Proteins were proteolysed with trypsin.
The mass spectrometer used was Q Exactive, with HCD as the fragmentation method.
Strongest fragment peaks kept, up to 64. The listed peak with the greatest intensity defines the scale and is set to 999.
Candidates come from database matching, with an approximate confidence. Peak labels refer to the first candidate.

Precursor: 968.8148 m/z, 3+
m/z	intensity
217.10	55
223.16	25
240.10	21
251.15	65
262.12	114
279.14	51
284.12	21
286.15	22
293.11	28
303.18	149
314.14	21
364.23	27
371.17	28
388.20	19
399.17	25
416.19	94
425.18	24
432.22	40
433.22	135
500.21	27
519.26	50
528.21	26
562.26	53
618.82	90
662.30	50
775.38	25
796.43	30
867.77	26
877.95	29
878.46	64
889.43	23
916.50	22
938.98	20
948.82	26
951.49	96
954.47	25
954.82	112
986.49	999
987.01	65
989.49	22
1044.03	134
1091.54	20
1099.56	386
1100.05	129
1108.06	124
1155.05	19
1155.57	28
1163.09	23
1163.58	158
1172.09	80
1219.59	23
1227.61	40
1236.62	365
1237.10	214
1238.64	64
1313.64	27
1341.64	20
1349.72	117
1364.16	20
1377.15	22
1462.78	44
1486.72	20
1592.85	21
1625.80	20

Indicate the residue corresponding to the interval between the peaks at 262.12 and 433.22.
Between the peaks lies a gap of 171.10, matching lysine (K) with carbamylation, for which the residue mass is 171.10.

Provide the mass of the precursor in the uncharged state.
Using (m/z − 1.00728) × 3, the mass is 2903.423 Da.

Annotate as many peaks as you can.
303.18 (y2 +QR) | 432.22 (y3 +E) | 662.30 (y5 +TE) | 775.38 (y6 +L) | 388.20 (y6++) | 889.43 (y7 +N) | 986.49 (y8 +P) | 1099.56 (y9 +L) | 1236.62 (y10 +H) | 618.82 (y10++) | 1349.72 (y11 +L) | 1462.78 (y12 +I) | 796.43 (y13++ +E) | 877.95 (y14++ +Y) | 951.49 (y15++ +F) | 987.01 (y16++ +A) | 1044.03 (y17++ +N) | 1108.06 (y18++ +Q) | 1172.09 (y19++ +Q) | 262.12 (b2 +FN) | 433.22 (b3 +K(+43.01)) | 562.26 (b4 +E) | 1237.10 (b20++) | 286.15 (y2-NH3) | 1219.59 (y10-NH3) | 1163.09 (y19-H2O++) | 1227.61 (y20-H2O++) | 1313.64 (y21-NH3++) | 416.19 (b3-NH3) | 1163.58 (b19-H2O++) | 223.16 (int(LH-CO)) | 251.15 (int(LH)) | 293.11 (int(YE)) | 314.14 (int(QNA)) | 364.23 (int(ILH)) | 500.21 (int(EQQN))

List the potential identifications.
FNK(+43.01)EQQNAFYEILHLPNLTEEQR - 0.90

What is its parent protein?
Immunoglobulin G-binding protein A (spa, P38507, Staphylococcus aureus), residues 274 to 296.

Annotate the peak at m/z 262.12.
What appears at m/z 262.12 is b2, namely the first 2 residues (FN), charge 1+.